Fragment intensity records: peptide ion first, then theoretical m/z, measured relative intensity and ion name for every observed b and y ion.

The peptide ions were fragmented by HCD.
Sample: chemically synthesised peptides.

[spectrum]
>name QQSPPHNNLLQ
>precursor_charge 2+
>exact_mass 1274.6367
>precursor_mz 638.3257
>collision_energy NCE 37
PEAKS
{147.08, 100}(y1) {257.12, 19}(b2) {260.16, 34}(y2)
{338.16, 1}(b6²⁺) {344.16, 6}(b3) {418.22, 1}(y7²⁺)
{452.21, 5}(b8²⁺) {675.32, 2}(b6) {738.39, 11}(y6)
{789.36, 1}(b7) {835.44, 8}(y7) {903.41, 2}(b8)
{932.49, 22}(y8) {1016.49, 4}(b9) {1019.53, 9}(y9)
{1129.57, 1}(b10)

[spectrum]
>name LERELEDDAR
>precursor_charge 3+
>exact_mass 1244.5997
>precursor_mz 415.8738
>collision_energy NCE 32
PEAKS
{175.12, 17}(y1) {243.13, 3}(b2) {246.16, 100}(y2)
{264.64, 3}(b4²⁺) {361.18, 18}(y3) {399.24, 7}(b3)
{476.21, 26}(y4) {502.24, 13}(y8²⁺) {528.28, 24}(b4)
{566.77, 34}(y9²⁺) {605.25, 17}(y5) {641.36, 13}(b5)
{718.34, 4}(y6) {770.40, 2}(b6) {847.38, 2}(y7)

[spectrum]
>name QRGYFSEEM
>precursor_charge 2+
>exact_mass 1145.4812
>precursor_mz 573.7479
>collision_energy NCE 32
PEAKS
{150.06, 76}(y1) {279.10, 9}(y2) {285.17, 6}(b2)
{342.19, 2}(b3) {370.18, 2}(b6²⁺) {434.70, 2}(b7²⁺)
{505.25, 19}(b4) {652.32, 44}(b5) {739.35, 33}(b6)
{868.39, 100}(b7) {997.44, 44}(b8)

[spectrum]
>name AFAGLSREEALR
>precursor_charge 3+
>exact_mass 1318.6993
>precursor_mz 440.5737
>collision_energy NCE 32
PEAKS
{175.12, 7}(y1) {219.11, 9}(b2) {359.24, 3}(y3)
{430.73, 4}(y7²⁺) {487.27, 3}(y8²⁺) {488.28, 2}(y4)
{515.79, 32}(y9²⁺) {551.30, 100}(y10²⁺) {617.33, 3}(y5)
{624.84, 10}(y11²⁺)

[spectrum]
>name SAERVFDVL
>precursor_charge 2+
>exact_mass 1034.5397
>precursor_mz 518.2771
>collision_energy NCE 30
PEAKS
{132.10, 30}(y1) {159.08, 6}(b2) {231.17, 8}(y2)
{403.20, 12}(b7²⁺) {439.24, 4}(y7²⁺) {444.22, 4}(b4)
{452.73, 1}(b8²⁺) {543.29, 6}(b5) {690.36, 8}(b6)
{748.44, 1}(y6) {805.38, 100}(b7) {877.48, 6}(y7)
{904.45, 38}(b8)

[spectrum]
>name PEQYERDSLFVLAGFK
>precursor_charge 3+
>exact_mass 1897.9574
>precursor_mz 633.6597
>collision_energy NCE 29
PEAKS
{147.11, 19}(y1) {227.10, 44}(b2) {294.18, 10}(y2)
{351.20, 18}(y3) {355.16, 15}(b3) {391.23, 2}(y7²⁺)
{402.19, 3}(b6²⁺) {422.24, 20}(y4) {459.70, 7}(b7²⁺)
{503.22, 15}(b8²⁺) {518.22, 2}(b4) {535.32, 27}(y5)
{559.76, 15}(b9²⁺) {626.86, 8}(y11²⁺) {633.29, 21}(b10²⁺)
{647.27, 2}(b5) {682.83, 16}(b11²⁺) {691.38, 10}(y12²⁺)
{739.37, 4}(b12²⁺) {772.91, 39}(y13²⁺) {774.89, 1}(b13²⁺)
{781.46, 25}(y7) {803.40, 2}(b14²⁺) {836.94, 100}(y14²⁺)
{894.54, 4}(y8) {901.46, 83}(y15²⁺) {981.58, 3}(y9)
{1005.43, 5}(b8) {1096.60, 2}(y10) {1118.51, 8}(b9)
{1265.58, 5}(b10) {1364.65, 3}(b11)

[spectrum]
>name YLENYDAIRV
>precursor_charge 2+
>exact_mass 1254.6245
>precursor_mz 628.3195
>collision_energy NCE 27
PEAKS
{274.19, 17}(y2) {277.15, 49}(b2) {368.70, 1}(y6²⁺)
{387.27, 8}(y3) {406.20, 11}(b3) {458.31, 16}(y4)
{490.25, 3}(y8²⁺) {520.24, 5}(b4) {546.79, 6}(y9²⁺)
{569.78, 3}(b9²⁺) {573.34, 35}(y5) {683.30, 4}(b5)
{736.40, 25}(y6) {798.33, 1}(b6) {850.44, 47}(y7)
{979.48, 100}(y8) {1092.57, 12}(y9)

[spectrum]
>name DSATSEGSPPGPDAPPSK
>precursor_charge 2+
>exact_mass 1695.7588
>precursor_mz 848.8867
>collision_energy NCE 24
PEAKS
{147.11, 2}(y1) {274.10, 4}(b3) {331.20, 5}(y3)
{375.15, 9}(b4) {428.25, 36}(y4) {462.18, 4}(b5)
{481.75, 3}(y10²⁺) {499.29, 8}(y5) {525.27, 1}(y11²⁺)
{591.23, 5}(b6) {648.25, 3}(b7) {661.81, 2}(y14²⁺)
{711.37, 4}(y7) {712.34, 4}(y15²⁺) {735.28, 23}(b8)
{747.86, 2}(y16²⁺) {768.39, 3}(y8) {832.33, 3}(b9)
{865.44, 12}(y9) {929.38, 2}(b10) {962.49, 100}(y10)
{1049.53, 8}(y11) {1106.55, 24}(y12) {1198.49, 12}(b13)
{1235.59, 8}(y13) {1269.52, 10}(b14) {1322.62, 6}(y14)
{1423.67, 2}(y15)